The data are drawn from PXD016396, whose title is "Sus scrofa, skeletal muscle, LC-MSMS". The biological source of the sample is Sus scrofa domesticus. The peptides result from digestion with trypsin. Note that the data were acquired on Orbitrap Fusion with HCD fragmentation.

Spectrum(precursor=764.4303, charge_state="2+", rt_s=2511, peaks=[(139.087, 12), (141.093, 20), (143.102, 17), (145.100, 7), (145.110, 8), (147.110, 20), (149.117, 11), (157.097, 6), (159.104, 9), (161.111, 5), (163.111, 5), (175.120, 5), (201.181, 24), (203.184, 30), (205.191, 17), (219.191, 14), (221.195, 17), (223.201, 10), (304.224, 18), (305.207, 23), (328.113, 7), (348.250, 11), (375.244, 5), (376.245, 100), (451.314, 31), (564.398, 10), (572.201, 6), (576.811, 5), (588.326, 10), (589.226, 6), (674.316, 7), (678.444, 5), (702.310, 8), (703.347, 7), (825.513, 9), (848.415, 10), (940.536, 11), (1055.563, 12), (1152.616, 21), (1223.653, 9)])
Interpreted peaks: 328.113 = internal PN[+0.9840]D; 348.250 = a1+; 376.245 = b1+; 451.314 = y1+; 564.398 = y2+; 576.811 = y7++; 588.326 = b3+; 589.226 = internal PN[+0.9840]DFN; 678.444 = y3+; 702.310 = internal PN[+0.9840]DFNL; 703.347 = b4+; 825.513 = y4+; 940.536 = y5+; 1055.563 = y6+; 1152.616 = y7+
Putative peptide: [+304.2054]-APN[+0.9840]DFNLK[+304.2054] - 0.99
Modifications: an iTRAQ 8-plex tag on the N-terminus, deamidation on N3 and an iTRAQ 8-plex tag on K8
Chemical formula: C55[13C]14H110N16[15N]2O20
Intensity explained: 45%
Backbone bonds with an ion: 7 of 7
Observed mass: 1526.846 Da
Order not fixed by the main ion series: none